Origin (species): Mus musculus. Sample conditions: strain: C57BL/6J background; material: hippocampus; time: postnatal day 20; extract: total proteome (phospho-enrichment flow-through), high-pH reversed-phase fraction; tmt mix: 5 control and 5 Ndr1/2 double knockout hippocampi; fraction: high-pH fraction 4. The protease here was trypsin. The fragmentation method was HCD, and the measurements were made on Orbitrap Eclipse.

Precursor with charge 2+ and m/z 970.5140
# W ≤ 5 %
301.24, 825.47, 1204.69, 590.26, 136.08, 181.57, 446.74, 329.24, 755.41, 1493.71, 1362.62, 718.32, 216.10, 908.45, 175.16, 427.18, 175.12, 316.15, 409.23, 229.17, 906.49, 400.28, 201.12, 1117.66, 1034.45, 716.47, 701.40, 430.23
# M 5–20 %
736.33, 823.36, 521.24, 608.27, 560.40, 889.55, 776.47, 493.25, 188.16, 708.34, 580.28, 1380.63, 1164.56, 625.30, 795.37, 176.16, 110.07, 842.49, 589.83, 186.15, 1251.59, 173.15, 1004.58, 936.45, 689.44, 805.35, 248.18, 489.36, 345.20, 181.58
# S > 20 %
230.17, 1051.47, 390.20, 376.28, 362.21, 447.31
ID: [+229.1629]-C[+57.0215]MSQSLDLSELAK[+229.1629] [almost certain, 99%]
Modifications: a TMT 6/10/11-plex tag on the N-terminus, carbamidomethylation on C1 and a TMT 6/10/11-plex tag on K13; Chemical formula: C76[13C]8H144N18[15N]2O27S2; Monoisotopic mass: 1939.0160 Da; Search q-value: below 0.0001; Protein: ARF GTPase-activating protein GIT1 (Git1, Q68FF6); Observed mass: 1939.013 Da; Stretches of unproven order: none
Peak assignments: 376.28 -> y1, 447.31 -> y2, 560.40 -> y3, 689.44 -> y4, 776.47 -> y5, 889.55 -> y6, 1004.58 -> y7, 1117.66 -> y8, 1204.69 -> y9, 390.20 -> b1, 521.24 -> b2, 608.27 -> b3, 736.33 -> b4, 823.36 -> b5, 936.45 -> b6, 1051.47 -> b7, 1164.56 -> b8, 1251.59 -> b9, 1380.63 -> b10, 1493.71 -> b11, 590.26 -> b3-18, 718.32 -> b4-18, 805.35 -> b5-18, 1034.45 -> b7-17, 1362.62 -> b10-18, 362.21 -> a1, 493.25 -> a2, 580.28 -> a3, 708.34 -> a4, 795.37 -> a5, 908.45 -> a6, 201.12 -> internal-SL, 216.10 -> internal-SQ, 316.15 -> internal-SLD, 230.17 -> intact tag